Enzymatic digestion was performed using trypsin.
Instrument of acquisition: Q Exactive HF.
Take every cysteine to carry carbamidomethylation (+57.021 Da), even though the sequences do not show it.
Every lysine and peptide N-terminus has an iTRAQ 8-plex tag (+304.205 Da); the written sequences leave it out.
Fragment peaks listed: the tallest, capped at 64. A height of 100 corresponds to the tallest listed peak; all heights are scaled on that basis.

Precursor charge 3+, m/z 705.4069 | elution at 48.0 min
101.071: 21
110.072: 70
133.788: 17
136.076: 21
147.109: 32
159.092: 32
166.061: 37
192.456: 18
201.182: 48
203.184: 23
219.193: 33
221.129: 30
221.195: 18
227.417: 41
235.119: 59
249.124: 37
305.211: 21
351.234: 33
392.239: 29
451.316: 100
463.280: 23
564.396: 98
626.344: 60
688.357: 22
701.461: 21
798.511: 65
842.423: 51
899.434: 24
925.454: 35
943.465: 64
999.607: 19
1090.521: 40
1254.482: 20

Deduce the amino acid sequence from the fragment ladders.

With m/z 705.4069 and charge 3+, the precursor has a neutral mass of 2113.199 Da.

Here is the y series, read from the C-terminus and starting from water plus a proton (19.018):
y1 451.316: +432.298 = K(+304.21)
y2 564.396: +113.080 = L/I
y3 701.461: +137.065 = H
y4 798.511: +97.050 = P
How far from the last y ion to MH+? 1315.70 = a stretch of undetermined residues

The b-ion series, read from the N-terminus, with a start of 1.007 (one proton):
b1 392.239: +391.232 = S with the terminal +304.21
b2 463.280: +71.041 = A
b3 626.344: +163.064 = Y
b5 842.423: +216.079 = a gap (could be D + T, or E + S, in either order)
b6 943.465: +101.042 = T
b7 1090.521: +147.056 = F

Given the precursor mass, the b ion at 1090.521 and the y ion at 798.511 break bonds that are 226.18 apart: possibly L/I + L/I

That gives SAY(216.079 Da)TF(226.18 Da)PHLK; these steps do not settle the rest. L = Leu or Ile.

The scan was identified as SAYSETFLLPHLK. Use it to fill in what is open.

SE accounts for the 216.079 gap (calc. 216.075).
LL accounts for the 226.18 gap (calc. 226.168).
Calculated mass 2113.203 Da; observed 2113.199 Da.

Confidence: 0.99
Assignments:
* 110.072 = imm(H)
* 136.076 = imm(Y)
* 221.129 = int(TF-CO)
* 235.119 = int(PH)
* 249.124 = int(TF)
* 305.211 = intact tag
* 351.234 = y3++
* 392.239 = b1
* 451.316 = y1
* 463.280 = b2
* 564.396 = y2
* 626.344 = b3
* 701.461 = y3
* 798.511 = y4
* 842.423 = b5
* 925.454 = b6-H2O
* 943.465 = b6
* 1090.521 = b7